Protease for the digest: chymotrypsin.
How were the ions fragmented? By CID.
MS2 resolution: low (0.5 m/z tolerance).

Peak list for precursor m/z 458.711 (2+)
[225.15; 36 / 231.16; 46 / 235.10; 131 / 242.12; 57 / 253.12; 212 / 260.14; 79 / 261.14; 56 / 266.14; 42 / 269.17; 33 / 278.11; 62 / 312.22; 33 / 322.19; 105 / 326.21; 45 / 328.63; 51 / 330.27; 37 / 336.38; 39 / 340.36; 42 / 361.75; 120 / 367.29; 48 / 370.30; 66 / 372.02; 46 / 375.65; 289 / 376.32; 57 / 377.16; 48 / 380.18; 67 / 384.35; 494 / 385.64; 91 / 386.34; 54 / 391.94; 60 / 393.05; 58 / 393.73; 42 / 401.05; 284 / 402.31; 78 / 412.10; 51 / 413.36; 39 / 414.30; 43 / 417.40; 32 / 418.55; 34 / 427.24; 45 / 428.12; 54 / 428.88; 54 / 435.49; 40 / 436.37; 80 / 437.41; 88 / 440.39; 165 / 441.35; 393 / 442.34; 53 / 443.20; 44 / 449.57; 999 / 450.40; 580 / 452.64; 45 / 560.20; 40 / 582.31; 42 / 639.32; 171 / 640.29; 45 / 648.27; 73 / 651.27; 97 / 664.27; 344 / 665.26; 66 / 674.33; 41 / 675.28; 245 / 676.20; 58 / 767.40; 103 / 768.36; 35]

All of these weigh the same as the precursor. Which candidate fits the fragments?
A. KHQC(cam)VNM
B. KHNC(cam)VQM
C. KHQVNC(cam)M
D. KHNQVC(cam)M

Selected: B, KHNC(cam)VQM. Tally of matched b and y ions: 6 for A, 8 for B, 5 for C and 5 for D.

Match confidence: 0.98
Fragment annotation:
266.14,b2
278.11,y2
380.18,b3
384.35,b6^2+
449.57,precursor-18^2+
639.32,b5
640.29,b5 isotope
651.27,y5
767.40,b6
768.36,b6 isotope